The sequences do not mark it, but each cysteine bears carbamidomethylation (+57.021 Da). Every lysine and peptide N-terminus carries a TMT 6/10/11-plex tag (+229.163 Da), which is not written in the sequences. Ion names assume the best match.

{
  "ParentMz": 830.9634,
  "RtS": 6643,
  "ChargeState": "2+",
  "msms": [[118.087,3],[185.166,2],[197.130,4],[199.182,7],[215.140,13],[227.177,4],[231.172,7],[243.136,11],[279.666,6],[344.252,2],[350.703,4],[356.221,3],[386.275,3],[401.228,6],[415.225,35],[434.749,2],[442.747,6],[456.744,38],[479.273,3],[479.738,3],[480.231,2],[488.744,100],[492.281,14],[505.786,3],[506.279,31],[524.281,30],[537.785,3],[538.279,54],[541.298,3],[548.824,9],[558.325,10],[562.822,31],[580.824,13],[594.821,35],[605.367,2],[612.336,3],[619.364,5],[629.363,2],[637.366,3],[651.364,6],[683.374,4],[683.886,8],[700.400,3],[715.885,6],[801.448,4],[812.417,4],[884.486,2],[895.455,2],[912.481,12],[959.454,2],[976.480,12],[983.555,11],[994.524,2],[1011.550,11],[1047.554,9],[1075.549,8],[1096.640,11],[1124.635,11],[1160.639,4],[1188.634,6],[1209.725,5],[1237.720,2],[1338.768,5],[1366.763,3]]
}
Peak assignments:
118.087 y(1)
199.182 LI-CO internal
215.140 IE-CO internal
227.177 LI internal
231.172 y(2)
243.136 IE internal
356.221 LIE internal
386.275 b(1)
415.225 b(6)^2
479.738 b(7)-H2O^2
480.231 b(7)-NH3^2
488.744 b(7)^2
538.279 b(8)^2
541.298 b(3)-NH3
558.325 b(3)
594.821 b(9)^2
612.336 b(4)-NH3
629.363 b(4)
651.364 b(10)^2
683.374 b(5)-NH3
700.400 b(5)
715.885 b(11)^2
812.417 b(6)-NH3
912.481 b(7)-CH4SO
959.454 b(7)-NH3
976.480 b(7)
1011.550 b(8)-CH4SO
1047.554 a(8)
1075.549 b(8)
1124.635 b(9)-CH4SO
1160.639 a(9)
1188.634 b(9)
1237.720 b(10)-CH4SO
1366.763 b(11)-CH4SO
Peptide: RGDAAEM(ox)VLIELV
Estimated confidence: near certain
Mods: oxidation on M7
Formula: C69[13C]4H126N17[15N]O23S
Precursor error: +3.2 ppm
Bonds covered: 11 of 12
Species: Desulfitobacterium hafniense
Precursor neutral mass: 1659.912 Da

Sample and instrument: Taxon: Desulfitobacterium hafniense DCB-2. The sample: strain: DCB-2; material: cells; extract: OFF-Gel peptide fraction; fraction: 01. Proteolytic enzyme: trypsin. Acquired on Orbitrap Fusion Lumos with HCD.